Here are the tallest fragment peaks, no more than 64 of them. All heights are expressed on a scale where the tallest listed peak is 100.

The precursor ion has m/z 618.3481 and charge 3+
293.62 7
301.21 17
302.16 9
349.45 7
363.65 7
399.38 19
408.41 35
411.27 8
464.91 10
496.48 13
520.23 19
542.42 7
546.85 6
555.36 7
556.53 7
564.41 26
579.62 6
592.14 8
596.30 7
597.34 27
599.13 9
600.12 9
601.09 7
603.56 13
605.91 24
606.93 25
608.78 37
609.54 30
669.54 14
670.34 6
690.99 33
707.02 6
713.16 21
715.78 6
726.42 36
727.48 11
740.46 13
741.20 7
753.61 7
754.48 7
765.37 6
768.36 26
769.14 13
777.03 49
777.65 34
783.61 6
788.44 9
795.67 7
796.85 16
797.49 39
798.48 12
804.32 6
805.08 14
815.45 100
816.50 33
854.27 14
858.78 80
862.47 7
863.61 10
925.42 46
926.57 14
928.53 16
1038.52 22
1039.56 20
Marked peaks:
301.21 b2
363.65 b6(2+)
399.38 b7(2+)
408.41 y7(2+)
464.91 y8(2+)
555.36 y10-18(2+)
564.41 y10(2+)
596.30 b5-17
713.16 y13(2+)
726.42 b6
727.48 b6 iso1
777.03 y14(2+)
788.44 b14-18(2+)
797.49 b14(2+) or b7
815.45 y7
816.50 y7 iso1
854.27 b15(2+)
858.78 y15(2+)
925.42 b8
926.57 b8 iso1
928.53 y8
1038.52 b9
Putative peptide: HYQLALAQLPDKSQLK (very strong)
Mods: none
Elemental formula: C84H137N23O24
Error: +1.0 ppm
Bonds covered: 8 of 15
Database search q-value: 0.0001

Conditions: Organisms in this study: Bathymodiolus thermophilus and Bathymodiolus azoricus. The sample: material: gill tissue. The digesting enzyme was trypsin. Fragment masses are of low resolution, good to about 0.5 m/z.